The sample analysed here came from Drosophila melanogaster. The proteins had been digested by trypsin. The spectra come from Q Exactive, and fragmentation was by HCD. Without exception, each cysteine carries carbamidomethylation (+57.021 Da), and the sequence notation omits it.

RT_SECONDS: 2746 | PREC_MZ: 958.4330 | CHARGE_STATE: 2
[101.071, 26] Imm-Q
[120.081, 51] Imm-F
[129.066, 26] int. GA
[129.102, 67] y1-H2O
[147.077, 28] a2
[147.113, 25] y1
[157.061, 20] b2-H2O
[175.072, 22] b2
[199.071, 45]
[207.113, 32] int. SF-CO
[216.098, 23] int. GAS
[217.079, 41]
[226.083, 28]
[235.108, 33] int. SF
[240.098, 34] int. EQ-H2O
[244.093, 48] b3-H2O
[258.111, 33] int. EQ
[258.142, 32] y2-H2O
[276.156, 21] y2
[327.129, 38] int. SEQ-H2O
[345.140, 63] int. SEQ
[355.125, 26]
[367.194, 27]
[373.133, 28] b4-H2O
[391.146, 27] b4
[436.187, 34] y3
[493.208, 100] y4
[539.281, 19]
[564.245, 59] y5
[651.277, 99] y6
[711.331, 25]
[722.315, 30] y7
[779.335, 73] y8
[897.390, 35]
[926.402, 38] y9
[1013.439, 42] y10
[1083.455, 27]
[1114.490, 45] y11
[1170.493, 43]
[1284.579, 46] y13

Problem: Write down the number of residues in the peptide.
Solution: Its length is 19 residues.

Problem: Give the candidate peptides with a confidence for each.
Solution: SSSEQIGLTSFGASAGCEK
Conf.: very likely, 90%

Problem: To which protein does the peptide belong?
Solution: RE74144p (Jon65Aiv, Q8SYB5), residues 231 to 249.